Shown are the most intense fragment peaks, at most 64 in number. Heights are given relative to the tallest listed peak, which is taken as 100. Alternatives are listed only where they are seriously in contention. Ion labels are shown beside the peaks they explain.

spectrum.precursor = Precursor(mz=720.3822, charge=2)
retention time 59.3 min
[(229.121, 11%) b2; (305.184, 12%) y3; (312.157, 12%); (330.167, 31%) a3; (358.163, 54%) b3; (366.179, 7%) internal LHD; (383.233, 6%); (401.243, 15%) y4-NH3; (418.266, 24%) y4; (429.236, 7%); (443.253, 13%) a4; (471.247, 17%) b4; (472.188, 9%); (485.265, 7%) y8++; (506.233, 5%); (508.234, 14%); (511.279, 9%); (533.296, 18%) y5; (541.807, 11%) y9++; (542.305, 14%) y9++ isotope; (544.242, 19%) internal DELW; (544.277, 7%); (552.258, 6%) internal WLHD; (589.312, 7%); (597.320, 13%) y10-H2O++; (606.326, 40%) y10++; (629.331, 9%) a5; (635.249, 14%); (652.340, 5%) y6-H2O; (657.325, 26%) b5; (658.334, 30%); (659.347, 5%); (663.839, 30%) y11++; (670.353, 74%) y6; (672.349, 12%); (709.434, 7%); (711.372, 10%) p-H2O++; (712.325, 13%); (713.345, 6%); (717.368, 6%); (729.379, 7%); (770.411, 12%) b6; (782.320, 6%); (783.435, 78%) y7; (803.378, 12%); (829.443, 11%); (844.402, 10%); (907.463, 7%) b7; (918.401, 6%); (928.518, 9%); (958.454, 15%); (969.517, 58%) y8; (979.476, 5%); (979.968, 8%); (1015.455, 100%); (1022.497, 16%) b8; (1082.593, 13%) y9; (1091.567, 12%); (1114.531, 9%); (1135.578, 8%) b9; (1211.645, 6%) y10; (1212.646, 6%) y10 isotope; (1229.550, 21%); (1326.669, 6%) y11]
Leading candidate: IDELWLHDISAK
Posterior probability: 99%
Modifications: none | Chemical formula: C66H102N16O20 | Calculated mass: 1438.7456 Da | Error: +2.9 ppm | Explained intensity: 63% | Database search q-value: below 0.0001 | Observed mass: 1438.750 Da | Residues whose order the peaks leave open: S10-K12

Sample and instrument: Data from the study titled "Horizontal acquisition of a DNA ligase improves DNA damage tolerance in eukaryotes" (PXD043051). The material is from Adineta vaga. Sample details: material: whole animal soluble protein extract. The digest was prepared with trypsin. Recorded on timsTOF Pro.